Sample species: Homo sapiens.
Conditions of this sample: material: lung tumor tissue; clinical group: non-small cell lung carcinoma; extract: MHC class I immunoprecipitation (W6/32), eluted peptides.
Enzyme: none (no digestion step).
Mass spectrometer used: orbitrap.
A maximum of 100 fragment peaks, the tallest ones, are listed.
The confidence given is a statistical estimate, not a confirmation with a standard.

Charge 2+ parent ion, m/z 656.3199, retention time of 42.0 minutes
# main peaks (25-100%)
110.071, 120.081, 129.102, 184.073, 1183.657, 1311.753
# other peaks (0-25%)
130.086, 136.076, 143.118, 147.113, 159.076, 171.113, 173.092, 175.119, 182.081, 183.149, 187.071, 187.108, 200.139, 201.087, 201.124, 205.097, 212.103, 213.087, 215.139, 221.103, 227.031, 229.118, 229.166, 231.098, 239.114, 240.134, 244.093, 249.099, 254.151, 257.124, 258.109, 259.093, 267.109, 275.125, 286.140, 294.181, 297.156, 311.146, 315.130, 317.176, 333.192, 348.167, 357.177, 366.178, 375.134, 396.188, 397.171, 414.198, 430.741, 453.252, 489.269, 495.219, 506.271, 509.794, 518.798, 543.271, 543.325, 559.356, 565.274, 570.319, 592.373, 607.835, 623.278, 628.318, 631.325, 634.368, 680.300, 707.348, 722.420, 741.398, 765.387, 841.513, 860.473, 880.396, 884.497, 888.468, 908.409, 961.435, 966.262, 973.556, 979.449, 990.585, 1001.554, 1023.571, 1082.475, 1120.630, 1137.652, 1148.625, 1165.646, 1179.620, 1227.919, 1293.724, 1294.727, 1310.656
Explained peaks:
205.097 → y1
333.192 → y2
267.109 → b2
366.178 → b3
495.219 → b4
623.278 → b5
680.300 → b6
908.409 → b8
979.449 → b9
249.099 → b2-H2O
348.167 → b3-H2O
961.435 → b9-H2O
239.114 → a2
110.071 → imm. H
Plausible peptides:
1. HEVEQGIDAKW [99%]
Mods: none
Elemental formula: C58H86N16O19
Share of listed intensity explained: 18%
Bonds covered: 8 of 10
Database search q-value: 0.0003
Protein: Enhancer of mRNA-decapping protein 3 (EDC3, Q96F86)
Residues: 447-457
Species: Homo sapiens
Precursor neutral mass: 1310.625 Da